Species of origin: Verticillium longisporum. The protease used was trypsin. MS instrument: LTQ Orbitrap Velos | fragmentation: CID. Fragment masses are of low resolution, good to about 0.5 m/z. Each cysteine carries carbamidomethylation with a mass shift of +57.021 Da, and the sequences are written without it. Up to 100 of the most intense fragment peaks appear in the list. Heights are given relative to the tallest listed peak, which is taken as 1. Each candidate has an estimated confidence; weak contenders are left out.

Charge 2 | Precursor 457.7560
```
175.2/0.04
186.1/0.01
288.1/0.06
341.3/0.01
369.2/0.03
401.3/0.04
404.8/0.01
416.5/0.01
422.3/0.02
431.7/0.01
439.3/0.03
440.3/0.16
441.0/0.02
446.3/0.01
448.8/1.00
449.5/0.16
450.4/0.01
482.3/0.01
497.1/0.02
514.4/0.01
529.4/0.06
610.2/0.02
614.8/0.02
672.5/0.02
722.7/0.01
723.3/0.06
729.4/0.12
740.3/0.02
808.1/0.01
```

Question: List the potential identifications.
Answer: {"ANGE(+14.02)QLLR": "90%"}

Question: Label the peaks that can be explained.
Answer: y1 +R (175.2), y2 +L (288.1), y3 +L (401.3), y4 +Q (529.4), y5 +E(+14.02) (672.5), y6 +G (729.4), y7 2+ +N (422.3), b7 (740.3), b4-NH3 (369.2), b7-NH3 (723.3), parent-H2O 2+ (448.8), parent-NH3 2+ (449.5)

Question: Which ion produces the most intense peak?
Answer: At m/z 448.8 the ion is parent-H2O 2+, which denotes the whole peptide after loss of water.

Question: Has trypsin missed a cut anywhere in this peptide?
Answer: Missed cleavages: none.